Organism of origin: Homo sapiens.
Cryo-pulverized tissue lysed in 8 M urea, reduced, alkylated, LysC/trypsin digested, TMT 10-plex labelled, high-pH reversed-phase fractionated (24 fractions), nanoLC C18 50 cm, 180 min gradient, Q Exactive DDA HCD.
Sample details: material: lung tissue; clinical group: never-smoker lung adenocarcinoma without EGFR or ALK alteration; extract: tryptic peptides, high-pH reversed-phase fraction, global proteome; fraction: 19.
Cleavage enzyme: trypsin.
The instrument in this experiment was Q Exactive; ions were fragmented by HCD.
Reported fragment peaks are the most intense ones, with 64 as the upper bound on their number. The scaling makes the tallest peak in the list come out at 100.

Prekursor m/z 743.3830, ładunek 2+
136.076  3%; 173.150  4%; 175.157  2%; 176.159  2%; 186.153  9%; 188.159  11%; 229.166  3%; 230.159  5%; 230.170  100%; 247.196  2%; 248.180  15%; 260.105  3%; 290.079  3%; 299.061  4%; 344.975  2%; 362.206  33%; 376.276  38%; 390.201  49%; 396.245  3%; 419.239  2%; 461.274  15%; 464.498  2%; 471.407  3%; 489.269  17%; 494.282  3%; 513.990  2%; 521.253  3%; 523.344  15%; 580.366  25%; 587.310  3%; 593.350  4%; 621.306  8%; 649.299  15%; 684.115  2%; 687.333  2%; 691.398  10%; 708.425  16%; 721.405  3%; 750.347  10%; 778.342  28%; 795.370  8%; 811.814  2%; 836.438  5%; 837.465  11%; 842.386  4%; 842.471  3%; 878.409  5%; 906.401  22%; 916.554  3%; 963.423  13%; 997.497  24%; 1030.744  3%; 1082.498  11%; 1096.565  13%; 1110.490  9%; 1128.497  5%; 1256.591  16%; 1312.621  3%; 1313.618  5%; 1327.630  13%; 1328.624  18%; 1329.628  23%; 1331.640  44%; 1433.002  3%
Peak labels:
* 376.276 = y1
* 523.344 = y2
* 580.366 = y3
* 708.425 = y4
* 837.465 = y5
* 419.239 = y5^2
* 997.497 = y6
* 1096.565 = y7
* 390.201 = b1
* 489.269 = b2
* 649.299 = b3
* 778.342 = b4
* 906.401 = b5
* 963.423 = b6
* 1110.490 = b7
* 691.398 = y4-NH3
* 362.206 = a1
* 461.274 = a2
* 621.306 = a3
* 750.347 = a4
* 878.409 = a5
* 1082.498 = a7
* 260.105 = internal-VC(cam)
* 290.079 = internal-C(cam)E
* 230.170 = tag ion
Peptide: (tmt)-C(cam)VC(cam)EQGFK(tmt)
How sure: high, 99%
Modified residues: a TMT 6/10/11-plex tag on the N-terminus, carbamidomethylation on C1, carbamidomethylation on C3 and a TMT 6/10/11-plex tag on K8 | Precursor mass error: -0.5 ppm | Intensity explained: 66% | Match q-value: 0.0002 | Species: Homo sapiens | Neutral mass: 1484.751 Da | Order taken from the database: none